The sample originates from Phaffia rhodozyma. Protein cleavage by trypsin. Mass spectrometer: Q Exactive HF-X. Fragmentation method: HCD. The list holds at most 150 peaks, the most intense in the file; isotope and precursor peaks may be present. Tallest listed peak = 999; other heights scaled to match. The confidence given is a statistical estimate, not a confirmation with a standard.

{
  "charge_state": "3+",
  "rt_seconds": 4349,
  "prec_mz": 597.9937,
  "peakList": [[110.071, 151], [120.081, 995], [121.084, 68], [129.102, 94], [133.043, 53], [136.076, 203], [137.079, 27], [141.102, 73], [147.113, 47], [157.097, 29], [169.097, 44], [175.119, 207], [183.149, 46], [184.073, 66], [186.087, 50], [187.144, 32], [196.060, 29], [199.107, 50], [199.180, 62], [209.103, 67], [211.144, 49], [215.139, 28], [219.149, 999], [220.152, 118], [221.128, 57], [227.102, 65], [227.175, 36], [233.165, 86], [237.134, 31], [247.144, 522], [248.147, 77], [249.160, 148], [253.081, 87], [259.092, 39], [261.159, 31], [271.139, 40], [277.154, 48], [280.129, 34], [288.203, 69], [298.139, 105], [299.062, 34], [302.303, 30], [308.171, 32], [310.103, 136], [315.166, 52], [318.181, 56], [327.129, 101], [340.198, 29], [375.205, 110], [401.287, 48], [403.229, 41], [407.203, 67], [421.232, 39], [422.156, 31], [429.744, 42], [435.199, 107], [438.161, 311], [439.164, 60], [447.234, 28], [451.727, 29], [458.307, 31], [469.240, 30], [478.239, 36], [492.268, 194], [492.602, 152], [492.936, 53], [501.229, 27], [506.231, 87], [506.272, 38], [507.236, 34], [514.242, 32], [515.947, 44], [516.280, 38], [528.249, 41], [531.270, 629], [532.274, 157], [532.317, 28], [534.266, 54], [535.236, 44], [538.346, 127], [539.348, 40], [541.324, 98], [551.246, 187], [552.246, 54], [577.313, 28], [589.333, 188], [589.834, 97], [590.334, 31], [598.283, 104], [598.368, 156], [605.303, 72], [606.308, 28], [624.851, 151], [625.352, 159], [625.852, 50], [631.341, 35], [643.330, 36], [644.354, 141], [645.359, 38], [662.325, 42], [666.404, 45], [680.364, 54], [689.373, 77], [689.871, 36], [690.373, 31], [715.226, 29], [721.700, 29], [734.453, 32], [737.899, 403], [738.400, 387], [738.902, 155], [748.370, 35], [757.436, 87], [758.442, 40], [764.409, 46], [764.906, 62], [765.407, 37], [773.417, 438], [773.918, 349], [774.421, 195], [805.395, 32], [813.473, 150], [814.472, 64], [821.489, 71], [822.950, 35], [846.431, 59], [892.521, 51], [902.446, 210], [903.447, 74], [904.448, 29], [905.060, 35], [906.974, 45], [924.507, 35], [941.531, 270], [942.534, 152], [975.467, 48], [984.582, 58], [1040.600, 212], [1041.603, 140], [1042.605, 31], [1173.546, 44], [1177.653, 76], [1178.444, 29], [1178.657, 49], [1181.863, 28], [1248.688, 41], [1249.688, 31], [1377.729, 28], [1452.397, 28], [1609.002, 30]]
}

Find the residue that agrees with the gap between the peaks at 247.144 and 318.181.
Gap: 71.037 | Match: alanine (A) | Residue mass: 71.037

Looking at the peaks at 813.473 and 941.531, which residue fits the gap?
The residue matching the gap of 128.058 is glutamine (Q), residue mass 128.059.

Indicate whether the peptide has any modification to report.
No, none.

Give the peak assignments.
- y1 +R, 175.119
- y2 +L, 288.203
- y3 +I, 401.287
- y4 +H, 538.346
- y5 +Q, 666.404
- y6 +F, 813.473
- y7 +Q, 941.531
- y8 +V, 1040.600
- y9 +H, 1177.653
- y9^2, 589.333
- y10 +A, 1248.688
- y10^2, 624.851
- y11 +E, 1377.729
- y11^2, 689.373
- y12^2 +P, 737.899
- y12^3, 492.268
- y13^2 +A, 773.417
- y13^3, 515.947
- y14^2 +V, 822.950
- b2 +FV, 247.144
- b3 +A, 318.181
- y7-NH3, 924.507
- y11-H2O^2, 680.364
- y13-H2O^2, 764.409
- y13-NH3^2, 764.906
- a2, 219.149
- AP-CO internal, 141.102
- AP internal, 169.097
- PE-CO internal, 199.107
- IL-CO internal, 199.180
- AH internal, 209.103
- PE internal, 227.102
- IL internal, 227.175
- HV internal, 237.134
- APE-H2O internal, 280.129
- APE internal, 298.139
- AHV internal, 308.171
- VQF internal, 375.205
- PEAH internal, 435.199
- PEAHV internal, 534.266
- PEAHVQ internal, 662.325
- immonium H, 110.071
- immonium F, 120.081
- immonium F 13C, 121.084
- a2 13C, 220.152
- b2 13C, 248.147
- y12^3 13C, 492.602
- y12^3 13C2, 492.936
- y13^3 13C, 516.280
- y4 13C, 539.348
- y9^2 13C, 589.834
- y9^2 13C2, 590.334
- y10^2 13C, 625.352
- y10^2 13C2, 625.852
- y11^2 13C, 689.871
- y11^2 13C2, 690.373
- y12^2 13C, 738.400
- y12^2 13C2, 738.902
- y13-NH3^2 13C, 765.407
- y13^2 13C, 773.918
- y13^2 13C2, 774.421
- y6 13C, 814.472
- y7 13C, 942.534
- y8 13C, 1041.603
- y8 13C2, 1042.605
- y9 13C, 1178.657
- y10 13C, 1249.688

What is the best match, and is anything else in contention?
FVAPEAHVQFQHILR - 99%